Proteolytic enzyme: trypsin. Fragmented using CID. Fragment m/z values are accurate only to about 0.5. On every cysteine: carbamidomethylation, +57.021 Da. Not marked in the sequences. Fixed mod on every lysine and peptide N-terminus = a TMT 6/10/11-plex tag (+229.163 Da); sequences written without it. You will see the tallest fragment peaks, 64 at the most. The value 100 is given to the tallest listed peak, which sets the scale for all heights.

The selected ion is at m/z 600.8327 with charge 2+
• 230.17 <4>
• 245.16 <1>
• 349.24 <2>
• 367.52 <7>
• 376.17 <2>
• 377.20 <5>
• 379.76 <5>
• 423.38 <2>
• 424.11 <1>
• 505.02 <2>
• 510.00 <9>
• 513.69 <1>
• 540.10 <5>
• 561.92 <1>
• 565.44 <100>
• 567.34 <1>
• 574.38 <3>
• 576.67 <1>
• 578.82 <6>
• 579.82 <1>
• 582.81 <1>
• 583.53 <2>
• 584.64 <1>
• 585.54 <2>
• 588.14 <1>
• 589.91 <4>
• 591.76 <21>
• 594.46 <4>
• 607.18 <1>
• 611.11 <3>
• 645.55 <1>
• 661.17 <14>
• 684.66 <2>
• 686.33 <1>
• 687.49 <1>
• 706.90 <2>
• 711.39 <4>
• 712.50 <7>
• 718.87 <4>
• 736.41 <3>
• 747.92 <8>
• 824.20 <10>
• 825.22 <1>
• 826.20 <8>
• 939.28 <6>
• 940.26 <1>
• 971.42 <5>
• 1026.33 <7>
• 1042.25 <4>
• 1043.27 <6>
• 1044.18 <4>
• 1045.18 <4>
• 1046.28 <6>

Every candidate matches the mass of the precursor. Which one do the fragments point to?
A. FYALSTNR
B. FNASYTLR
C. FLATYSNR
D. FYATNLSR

FYATNLSR, labeled D. Match counts for b and y ions: 7 for A, 4 for B, 6 for C and 11 for D.

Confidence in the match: 99%
Explained peaks: 540.10: b2+ | 591.76: parent-H2O++ | 611.11: b3+ | 661.17: y6+ | 824.20: y7+ | 825.22: y7+ M+1 | 826.20: b5+ | 939.28: b6+ | 940.26: b6+ M+1 | 1026.33: b7+